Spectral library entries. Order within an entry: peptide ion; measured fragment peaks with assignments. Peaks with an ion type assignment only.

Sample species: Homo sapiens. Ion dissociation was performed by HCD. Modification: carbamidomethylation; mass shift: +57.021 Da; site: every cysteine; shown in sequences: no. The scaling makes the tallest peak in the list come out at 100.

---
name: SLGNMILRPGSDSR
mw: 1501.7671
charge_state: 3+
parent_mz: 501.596
m_z: [983.524, 870.444, 757.358, 708.373, 651.831, 643.320, 642.822, 623.316, 618.282, 566.299, 444.237, 416.196, 387.694, 372.186, 357.139, 355.160, 303.111, 285.156, 262.150, 258.144, 245.124, 240.133, 201.123, 183.112, 175.119, 173.128, 172.071, 158.092]
ab: [1.5, 8.4, 2.2, 2.4, 100.0, 8.7, 1.6, 8.7, 11.4, 9.6, 10.1, 1.9, 3.0, 1.4, 1.0, 1.9, 4.3, 1.1, 74.5, 2.0, 2.0, 2.2, 17.6, 1.4, 3.2, 88.8, 2.7, 1.3]
label: ["y9-NH3", "y8-NH3", "y7-NH3", "y13^2+", "y12^2+", "y12-NH3^2+", "y12-H2O^2+", "y11^2+", "y6", "y10^2+", "y8^2+", "int LGNM", "y7^2+", "b4", "int PGSD", "b4-NH3", "int GNM", "int LGN", "y2", "b3", "y2-NH3", "b3-H2O", "b2", "b2-H2O", "y1", "a2", "int GN", "y1-NH3"]
Posterior probability: 0.99

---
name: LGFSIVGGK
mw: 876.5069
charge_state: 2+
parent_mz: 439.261
m_z: [764.432, 746.420, 707.410, 689.400, 560.342, 542.330, 473.310, 405.212, 387.203, 377.220, 360.225, 348.193, 330.182, 300.195, 292.129, 282.182, 274.119, 261.156, 243.146, 235.108, 217.098, 213.161, 207.113, 205.098, 204.135, 201.124, 186.124, 185.166, 177.103, 173.129, 171.113, 157.098, 147.113, 143.118, 130.087, 129.103, 120.081]
ab: [98.0, 7.2, 48.0, 4.5, 78.2, 5.0, 34.3, 6.7, 13.9, 3.2, 73.3, 1.7, 11.5, 1.6, 6.7, 2.1, 7.9, 86.8, 4.9, 9.2, 1.6, 1.5, 9.2, 5.8, 18.8, 9.3, 7.8, 1.2, 5.3, 12.1, 22.4, 1.2, 11.2, 18.6, 6.8, 18.9, 100.0]
label: ["y8", "y8-H2O", "y7", "y7-H2O", "y6", "y6-H2O", "y5", "b4", "b4-H2O", "a4", "y4", "int FSI", "int FSI-H2O", "int SIV", "int GFS", "int SIV-H2O", "int GFS-H2O", "y3", "y3-H2O", "int FS", "int FS-H2O", "int IV", "int FS-CO", "int GF", "y2", "int SI", "y2-H2O", "int IV-CO", "int GF-CO", "int SI-CO", "b2", "int VG", "y1", "a2", "y1-NH3", "y1-H2O", "imm. F"]
Posterior probability: 0.99

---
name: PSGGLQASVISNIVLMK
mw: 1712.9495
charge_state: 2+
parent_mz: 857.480
m_z: [1285.712, 1174.695, 1104.650, 1103.648, 917.550, 804.470, 611.311, 540.279, 412.222, 391.239, 384.225, 315.167, 299.171, 299.136, 278.154, 228.134, 213.160, 202.083, 185.093, 157.098, 147.113, 129.103]
ab: [20.3, 79.7, 72.8, 72.0, 88.5, 24.9, 28.0, 66.1, 78.9, 77.0, 100.0, 19.7, 18.1, 76.5, 36.0, 18.1, 14.6, 16.0, 21.5, 12.8, 23.1, 16.3]
label: ["y12-NH3", "y11", "y10 iso1", "y10", "y8", "y7", "b7", "b6", "b5", "y3", "a5", "int ISN", "int GLQ", "b4", "y2", "int NI", "int VI", "int SN", "b2", "a2", "y1", "y1-H2O"]
Posterior probability: 0.99

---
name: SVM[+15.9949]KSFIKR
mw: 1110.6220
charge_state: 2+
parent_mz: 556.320
m_z: [925.528, 861.527, 778.493, 761.472, 650.398, 563.363, 547.310, 524.320, 512.799, 480.804, 463.268, 462.236, 431.268, 416.299, 389.752, 334.143, 303.216, 276.137, 270.147, 187.108, 175.119, 159.113]
ab: [20.4, 36.1, 43.1, 2.3, 62.2, 15.6, 6.8, 100.0, 2.3, 3.7, 39.1, 2.4, 37.6, 2.3, 6.9, 8.8, 3.5, 17.9, 1.9, 26.5, 31.3, 62.3]
label: ["y7", "y7-CH4SO", "y6", "y6-NH3", "y5", "y4", "precursor-H2O^2+", "precursor-CH4SO^2+", "y8^2+", "y8-CH4SO^2+", "y7^2+", "b4", "y7-CH4SO^2+", "y3", "y6^2+", "b3", "y2", "int M[+15.9949]K", "b3-CH4SO", "b2", "y1", "a2"]
Posterior probability: 0.99

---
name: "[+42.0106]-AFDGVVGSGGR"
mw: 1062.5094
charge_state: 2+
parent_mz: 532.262
m_z: [950.474, 803.398, 785.388, 688.372, 631.352, 515.257, 433.216, 433.170, 419.193, 416.187, 415.205, 376.194, 376.150, 359.167, 320.123, 289.161, 263.102, 261.123, 244.129, 235.107, 232.140, 226.118, 175.118, 158.092, 120.081, 114.055]
ab: [2.6, 44.1, 4.7, 62.2, 17.7, 5.2, 100.0, 63.2, 4.4, 6.3, 3.7, 15.8, 35.0, 2.9, 61.9, 9.8, 43.7, 23.0, 3.9, 6.0, 2.7, 2.3, 6.4, 3.6, 79.8, 1.8]
label: ["y10", "y9", "y9-H2O", "y8", "y7", "y6-NH3", "y5", "b4", "int FDGV", "y5-NH3", "y5-H2O", "y4", "b3", "y4-NH3", "int FDG", "y3", "int FD", "b2", "int VGS", "int FD-CO", "y2", "int VGS-H2O", "y1", "y1-NH3", "imm. F", "b1"]
Posterior probability: 0.99

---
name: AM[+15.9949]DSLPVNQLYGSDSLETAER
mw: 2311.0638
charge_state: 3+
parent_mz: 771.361
m_z: [1340.624, 1227.544, 1209.534, 1086.529, 1085.527, 1067.512, 1064.482, 1046.471, 1007.458, 972.443, 920.427, 889.919, 805.402, 730.341, 718.371, 715.379, 712.332, 631.270, 614.275, 605.286, 552.314, 534.219, 516.209, 506.226, 476.245, 439.228, 421.138, 403.126, 375.198, 356.191, 334.106, 311.170, 304.160, 263.069, 243.108, 221.091, 219.079, 197.127, 175.118, 169.133, 136.075]
ab: [17.7, 94.6, 8.6, 7.8, 7.0, 9.7, 100.0, 8.3, 24.5, 24.8, 22.2, 12.7, 28.8, 17.6, 16.8, 3.0, 5.7, 3.1, 9.3, 35.7, 15.6, 35.1, 19.6, 13.5, 23.1, 29.8, 11.8, 11.1, 6.9, 6.8, 13.3, 16.4, 8.0, 7.2, 22.4, 3.4, 14.4, 6.1, 14.0, 5.1, 36.0]
label: ["y12", "y11", "y11-H2O", "b10 iso1", "b10", "b10-H2O", "y10", "y10-H2O", "y9", "b9", "y8", "y16^2+", "y7", "b7", "y6", "int PVNQLY", "b7-H2O", "b6", "y11^2+", "y5", "int PVNQL", "b5", "b5-H2O", "a5", "y4", "int PVNQ", "b4", "b4-H2O", "y3", "int NQL", "b3", "int PVN", "y2", "int M[+15.9949]D", "int NQ", "int YG", "b2", "int PV", "y1", "int PV-CO", "imm. Y"]
Posterior probability: 0.99